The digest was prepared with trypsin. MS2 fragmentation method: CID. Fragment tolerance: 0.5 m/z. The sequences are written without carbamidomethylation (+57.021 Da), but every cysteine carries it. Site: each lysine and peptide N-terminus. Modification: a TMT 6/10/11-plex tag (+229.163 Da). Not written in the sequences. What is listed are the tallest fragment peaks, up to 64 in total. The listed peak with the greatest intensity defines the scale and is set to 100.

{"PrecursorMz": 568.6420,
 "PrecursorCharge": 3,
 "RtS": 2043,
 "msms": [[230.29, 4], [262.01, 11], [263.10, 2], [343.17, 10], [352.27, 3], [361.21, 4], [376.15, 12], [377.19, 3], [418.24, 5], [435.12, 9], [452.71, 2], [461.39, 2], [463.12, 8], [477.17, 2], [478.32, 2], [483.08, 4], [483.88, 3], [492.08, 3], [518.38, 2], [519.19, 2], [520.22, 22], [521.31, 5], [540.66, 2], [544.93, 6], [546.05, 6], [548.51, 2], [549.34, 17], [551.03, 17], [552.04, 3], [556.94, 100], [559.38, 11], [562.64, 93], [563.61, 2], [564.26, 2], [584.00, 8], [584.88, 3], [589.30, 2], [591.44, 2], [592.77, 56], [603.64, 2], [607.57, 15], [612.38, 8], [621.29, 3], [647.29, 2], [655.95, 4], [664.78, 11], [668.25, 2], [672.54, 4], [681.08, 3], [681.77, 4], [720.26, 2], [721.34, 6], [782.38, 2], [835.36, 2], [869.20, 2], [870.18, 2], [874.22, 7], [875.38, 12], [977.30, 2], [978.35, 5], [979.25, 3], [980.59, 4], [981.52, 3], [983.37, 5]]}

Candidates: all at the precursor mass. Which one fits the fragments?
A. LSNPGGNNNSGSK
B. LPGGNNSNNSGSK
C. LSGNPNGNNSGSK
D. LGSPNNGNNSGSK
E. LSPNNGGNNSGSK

Selected: B, LPGGNNSNNSGSK.

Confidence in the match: 99%
Ions assigned:
  343.17 b1
  376.15 y1
  377.19 y1 13C
  418.24 y6²⁺
  435.12 b7²⁺
  463.12 y2
  520.22 y3
  521.31 y3 13C
  549.34 b9²⁺
  562.64 precursor-H2O³⁺
  584.00 b10-H2O²⁺
  589.30 y4-H2O
  592.77 b10²⁺
  612.38 b11-H2O²⁺
  621.29 b11²⁺
  664.78 b12²⁺
  668.25 b5
  721.34 y5
  782.38 b6
  835.36 y6
  983.37 b8